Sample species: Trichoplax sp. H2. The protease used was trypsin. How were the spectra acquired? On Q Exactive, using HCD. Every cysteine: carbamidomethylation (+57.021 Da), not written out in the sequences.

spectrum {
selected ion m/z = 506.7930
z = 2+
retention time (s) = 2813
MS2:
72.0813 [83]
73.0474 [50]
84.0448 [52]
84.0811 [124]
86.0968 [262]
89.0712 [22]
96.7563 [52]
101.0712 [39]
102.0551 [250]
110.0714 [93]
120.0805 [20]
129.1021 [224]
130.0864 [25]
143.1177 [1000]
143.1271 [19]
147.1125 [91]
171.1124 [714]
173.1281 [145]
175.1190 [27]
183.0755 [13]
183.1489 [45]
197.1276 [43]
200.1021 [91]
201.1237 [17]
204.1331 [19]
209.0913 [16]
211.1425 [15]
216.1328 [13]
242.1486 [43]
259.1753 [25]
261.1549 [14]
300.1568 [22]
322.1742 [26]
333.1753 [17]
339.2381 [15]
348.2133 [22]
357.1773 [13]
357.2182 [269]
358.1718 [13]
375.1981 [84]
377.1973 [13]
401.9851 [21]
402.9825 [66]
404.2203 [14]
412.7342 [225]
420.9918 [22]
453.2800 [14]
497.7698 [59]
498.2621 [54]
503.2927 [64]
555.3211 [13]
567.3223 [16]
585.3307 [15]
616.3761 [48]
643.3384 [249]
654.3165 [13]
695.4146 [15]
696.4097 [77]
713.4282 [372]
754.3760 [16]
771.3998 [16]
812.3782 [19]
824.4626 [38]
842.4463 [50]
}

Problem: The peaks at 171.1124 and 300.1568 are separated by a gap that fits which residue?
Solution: Taking the difference yields 129.0444, in agreement with glutamate (E), residue mass 129.0426.

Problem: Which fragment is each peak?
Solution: y1 +K 147.1125, y2 +N 261.1549, y3 +N 375.1981, y4 +K 503.2927, y5 +L 616.3761, y6 +P 713.4282, y6 2+ 357.2182, b2 +GL 171.1124, b3 +E 300.1568, y1-H2O 129.1021, y1-NH3 130.0864, y3-NH3 358.1718, y7-H2O 824.4626, y7-H2O 2+ 412.7342, a2 143.1177, int PL-CO 183.1489, int PL 211.1425, int PLK 339.2381, int PLKN 453.2800, int PLKNN 567.3223, immonium E-H2O 84.0448, immonium K-NH3 84.0811, immonium L/I 86.0968, immonium E 102.0551

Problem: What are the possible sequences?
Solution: GLEPLKNNK
Probability: 0.99

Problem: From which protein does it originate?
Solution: Glutamate--cysteine ligase (TRIADDRAFT_27782, B3S290, Trichoplax adhaerens), residues 313 to 321 (other genes whose proteins hold it: 1).

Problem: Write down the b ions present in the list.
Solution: b2 and b3.

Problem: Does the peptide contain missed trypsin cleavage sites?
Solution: Yes: after K6 (1 in all).